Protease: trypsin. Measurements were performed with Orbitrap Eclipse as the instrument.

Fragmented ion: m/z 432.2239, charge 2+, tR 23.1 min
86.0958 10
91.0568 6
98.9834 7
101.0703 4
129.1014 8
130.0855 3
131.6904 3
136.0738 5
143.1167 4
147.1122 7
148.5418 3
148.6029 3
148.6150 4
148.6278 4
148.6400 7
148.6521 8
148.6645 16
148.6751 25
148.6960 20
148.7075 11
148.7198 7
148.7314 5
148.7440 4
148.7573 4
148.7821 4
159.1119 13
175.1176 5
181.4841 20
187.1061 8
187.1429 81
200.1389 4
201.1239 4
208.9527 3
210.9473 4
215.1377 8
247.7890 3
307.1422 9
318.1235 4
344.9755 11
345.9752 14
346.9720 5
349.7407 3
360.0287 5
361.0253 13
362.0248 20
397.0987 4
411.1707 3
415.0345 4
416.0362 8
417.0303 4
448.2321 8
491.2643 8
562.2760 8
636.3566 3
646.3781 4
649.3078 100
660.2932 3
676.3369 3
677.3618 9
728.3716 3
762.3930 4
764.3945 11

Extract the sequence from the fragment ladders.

Precursor at m/z 432.2239 and 2+, hence neutral mass 862.433 Da.

y ladder (C-terminus first), start = water + proton (19.018):
y1 175.1176: +156.0998 = R
y3 448.2321: +273.1145 = possibly C(+57.02) + L/I, or S + W
y4 562.2760: +114.0439 = N
y5 649.3078: +87.0318 = S
y6 762.3930: +113.0852 = L/I
Between the last y ion and the whole peptide (MH+): 101.05 = T

Combined: TLSN[273.1145 Da]R. These steps give only the mass of each gap. Any L could be I.

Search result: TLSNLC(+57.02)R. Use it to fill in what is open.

273.1145 = LC(+57.02) (calculated 273.115)
The whole peptide comes to 862.433 Da, against 862.433 measured.

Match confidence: 98%
Marked peaks:
86.0958  Imm-L/I
175.1176  y(1)
187.1429  a(2)
215.1377  b(2)
318.1235  y(2)-17
448.2321  y(3)
562.2760  y(4)
649.3078  y(5)
762.3930  y(6)